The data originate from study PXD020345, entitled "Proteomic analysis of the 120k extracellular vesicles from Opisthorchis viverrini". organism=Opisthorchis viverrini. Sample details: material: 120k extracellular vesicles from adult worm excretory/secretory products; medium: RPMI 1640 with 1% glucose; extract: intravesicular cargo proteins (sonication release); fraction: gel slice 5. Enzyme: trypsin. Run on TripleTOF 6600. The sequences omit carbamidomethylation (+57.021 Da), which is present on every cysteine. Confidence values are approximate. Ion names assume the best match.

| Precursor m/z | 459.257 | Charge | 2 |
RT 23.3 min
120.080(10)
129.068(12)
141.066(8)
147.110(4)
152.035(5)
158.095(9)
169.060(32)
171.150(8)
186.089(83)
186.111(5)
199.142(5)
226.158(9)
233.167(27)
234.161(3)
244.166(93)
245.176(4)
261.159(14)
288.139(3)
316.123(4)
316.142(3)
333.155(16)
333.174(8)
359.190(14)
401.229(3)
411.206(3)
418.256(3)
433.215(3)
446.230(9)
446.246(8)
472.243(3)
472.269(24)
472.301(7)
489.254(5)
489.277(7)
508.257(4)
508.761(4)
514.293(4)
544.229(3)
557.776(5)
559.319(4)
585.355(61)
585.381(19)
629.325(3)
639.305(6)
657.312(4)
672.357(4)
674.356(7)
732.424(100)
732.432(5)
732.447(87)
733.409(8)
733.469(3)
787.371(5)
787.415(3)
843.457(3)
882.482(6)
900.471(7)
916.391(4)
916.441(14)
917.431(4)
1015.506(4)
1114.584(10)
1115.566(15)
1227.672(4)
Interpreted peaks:
244.166  y2
186.089  b2
585.355  y5
169.060  b2-NH3
233.167  internal-FL-CO
472.269  y4
333.155  b3
359.190  y3
261.159  internal-FL
120.080  imm F
158.095  a2
226.158  y2-H2O
446.246  b4
489.277  internal-FLID
674.356  b6
732.432  y6
559.319  b5
657.312  b6-NH3
316.123  b3-NH3
147.110  y1
843.457  y7-NH3
Call: GQFLIDPK
P(correct): 0.99
Modified residues: none
Molecular formula: C43H68N10O12
Calculated monoisotopic mass: 916.5018 Da
Explained intensity: 50%
Bond coverage: 6 of 7
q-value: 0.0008
Protein match: Antioxidant, AhpC/TSA family (X801_08090, A0A1S8WNV4)
Protein positions: 142-149
Residues the ladder does not order: G1-Q2